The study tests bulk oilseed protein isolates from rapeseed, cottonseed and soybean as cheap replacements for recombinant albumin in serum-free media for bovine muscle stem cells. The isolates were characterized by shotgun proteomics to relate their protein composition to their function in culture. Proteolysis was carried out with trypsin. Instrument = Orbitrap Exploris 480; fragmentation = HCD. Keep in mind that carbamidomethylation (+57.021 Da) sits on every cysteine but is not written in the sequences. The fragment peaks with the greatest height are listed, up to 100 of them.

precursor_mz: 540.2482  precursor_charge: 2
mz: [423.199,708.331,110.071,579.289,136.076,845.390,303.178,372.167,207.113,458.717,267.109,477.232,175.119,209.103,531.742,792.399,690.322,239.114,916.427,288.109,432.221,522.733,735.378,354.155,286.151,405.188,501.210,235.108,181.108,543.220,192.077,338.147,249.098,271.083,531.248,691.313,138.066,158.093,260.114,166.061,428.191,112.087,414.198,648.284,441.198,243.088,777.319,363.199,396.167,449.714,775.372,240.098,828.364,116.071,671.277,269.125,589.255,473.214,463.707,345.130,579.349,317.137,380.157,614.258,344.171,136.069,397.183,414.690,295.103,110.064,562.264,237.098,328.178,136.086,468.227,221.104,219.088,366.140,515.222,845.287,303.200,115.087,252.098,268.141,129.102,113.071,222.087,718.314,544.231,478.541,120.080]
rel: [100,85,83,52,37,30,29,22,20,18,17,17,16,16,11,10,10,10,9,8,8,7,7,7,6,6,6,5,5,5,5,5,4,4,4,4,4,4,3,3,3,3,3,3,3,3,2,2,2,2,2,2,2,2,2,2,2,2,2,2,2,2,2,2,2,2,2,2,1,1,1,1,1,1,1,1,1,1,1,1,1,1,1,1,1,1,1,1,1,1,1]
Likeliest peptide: YAHEFEQR, secure
Mods: none; Molecular formula: C48H66N14O15; Calculated monoisotopic mass: 1078.4832 Da; Error: -1.3 ppm; Bond coverage: 7 of 7; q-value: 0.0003
Marked peaks:
| m/z | ion |
|---|---|
| 110.07 | Imm-H |
| 112.09 | Imm-R-NH3 |
| 120.08 | Imm-F |
| 136.08 | Imm-Y |
| 158.09 | y1-NH3+ |
| 175.12 | y1+ |
| 181.11 | int. AH-CO |
| 207.11 | a2+ |
| 209.10 | int. AH |
| 235.11 | b2+ |
| 239.11 | int. HE-CO |
| 249.10 | int. HE-H2O |
| 267.11 | int. HE |
| 286.15 | y2-NH3+ |
| 303.18 | y2+ |
| 338.15 | int. AHE |
| 344.17 | a3+ |
| 354.16 | b3-H2O+ |
| 372.17 | b3+ |
| 380.16 | b6-H2O++ |
| 414.20 | y6-H2O++ |
| 414.69 | y6-NH3++ |
| 423.20 | y6++ |
| 432.22 | y3+ |
| 449.71 | y7-H2O++ |
| 458.72 | y7++ |
| 473.21 | a4+ |
| 501.21 | b4+ |
| 531.25 | prec-H2O++ |
| 543.22 | int. HEFE |
| 562.26 | y4-NH3+ |
| 579.29 | y4+ |
| 648.28 | b5+ |
| 690.32 | y5-H2O+ |
| 708.33 | y5+ |
| 777.32 | b6+ |
| 828.36 | y6-NH3+ |
| 845.39 | y6+ |
| 916.43 | y7+ |